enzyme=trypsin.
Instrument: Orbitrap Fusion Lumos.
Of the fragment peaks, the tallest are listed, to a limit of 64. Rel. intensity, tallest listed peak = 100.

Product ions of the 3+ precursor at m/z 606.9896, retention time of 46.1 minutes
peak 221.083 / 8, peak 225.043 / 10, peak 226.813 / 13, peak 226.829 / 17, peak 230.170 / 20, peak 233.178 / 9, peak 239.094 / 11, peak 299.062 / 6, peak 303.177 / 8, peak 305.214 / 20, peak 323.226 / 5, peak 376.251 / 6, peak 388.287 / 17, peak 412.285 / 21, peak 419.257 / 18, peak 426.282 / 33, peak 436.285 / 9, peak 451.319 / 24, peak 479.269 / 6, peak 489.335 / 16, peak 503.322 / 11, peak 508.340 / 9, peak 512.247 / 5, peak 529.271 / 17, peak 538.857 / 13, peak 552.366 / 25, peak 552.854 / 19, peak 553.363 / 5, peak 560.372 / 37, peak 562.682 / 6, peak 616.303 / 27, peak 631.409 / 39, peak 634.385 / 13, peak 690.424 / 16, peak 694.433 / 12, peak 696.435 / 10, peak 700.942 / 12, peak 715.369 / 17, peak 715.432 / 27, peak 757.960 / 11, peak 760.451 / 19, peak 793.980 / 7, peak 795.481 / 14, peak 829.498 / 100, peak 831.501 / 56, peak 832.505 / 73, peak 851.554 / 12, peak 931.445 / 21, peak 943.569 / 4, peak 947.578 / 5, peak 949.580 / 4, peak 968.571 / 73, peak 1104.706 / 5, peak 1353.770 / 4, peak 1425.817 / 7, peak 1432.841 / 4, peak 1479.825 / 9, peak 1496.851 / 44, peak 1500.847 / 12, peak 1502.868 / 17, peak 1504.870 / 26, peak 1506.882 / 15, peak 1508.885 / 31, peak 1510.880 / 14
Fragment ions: y2 +QR 303.177; y4 +PE 529.271; y5 +S 616.303; y6 +V 715.369; y8 +SE 931.445; b1 +(tmtpro)-A 376.251; b2 +L 489.335; b3 +A 560.372; b4 +A 631.409; b5 +E 760.451; y4-NH3 512.247; intact tag 305.214
Call: (tmtpro)-ALAAEQSEVSPEQR - 99%
Elemental formula: C70[13C]7H128N20[15N]2O28